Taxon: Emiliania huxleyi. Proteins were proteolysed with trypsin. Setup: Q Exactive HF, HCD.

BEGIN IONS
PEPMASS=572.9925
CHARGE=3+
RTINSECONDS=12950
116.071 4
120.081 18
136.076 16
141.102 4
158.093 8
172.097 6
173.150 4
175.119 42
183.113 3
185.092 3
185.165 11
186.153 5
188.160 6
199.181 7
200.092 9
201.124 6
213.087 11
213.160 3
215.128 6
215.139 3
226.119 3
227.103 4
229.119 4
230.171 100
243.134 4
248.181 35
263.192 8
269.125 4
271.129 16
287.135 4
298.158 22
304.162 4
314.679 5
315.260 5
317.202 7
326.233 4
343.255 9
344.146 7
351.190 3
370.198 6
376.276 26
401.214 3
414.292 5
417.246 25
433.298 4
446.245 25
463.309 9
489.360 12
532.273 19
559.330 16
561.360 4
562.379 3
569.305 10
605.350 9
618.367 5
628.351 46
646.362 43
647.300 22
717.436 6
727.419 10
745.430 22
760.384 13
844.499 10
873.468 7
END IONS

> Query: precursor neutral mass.
That works out to 1715.956 Da: (m/z − 1.00728) × 3.

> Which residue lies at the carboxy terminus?
R (arginine).

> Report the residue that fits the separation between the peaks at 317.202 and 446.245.
Spacing 129.043 -> glutamate (E), residue mass 129.043.

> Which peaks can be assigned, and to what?
cleaved tag = 230.17, b4-H2O = 628.35, b4 = 646.36, y1 = 175.12, b2 = 446.25, y3 = 417.25, y5 = 647.30, b5 = 745.43, y4 = 532.27, b3 = 559.33, y6 = 760.38, int(VI-CO) = 185.17, b5-H2O = 727.42, b6 = 844.50, y1-NH3 = 158.09, b1 = 317.20, y7 = 873.47, int(LDD) = 344.15, int(LS) = 201.12, a5 = 717.44, a4 = 618.37, int(EL) = 243.13, y2-NH3 = 287.14, int(LD) = 229.12, y2 = 304.16, int(EL-CO) = 215.14, int(LS-H2O) = 183.11, int(VI) = 213.16

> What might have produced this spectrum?
[+229.1629]-SELSVVILDDLER (0.99)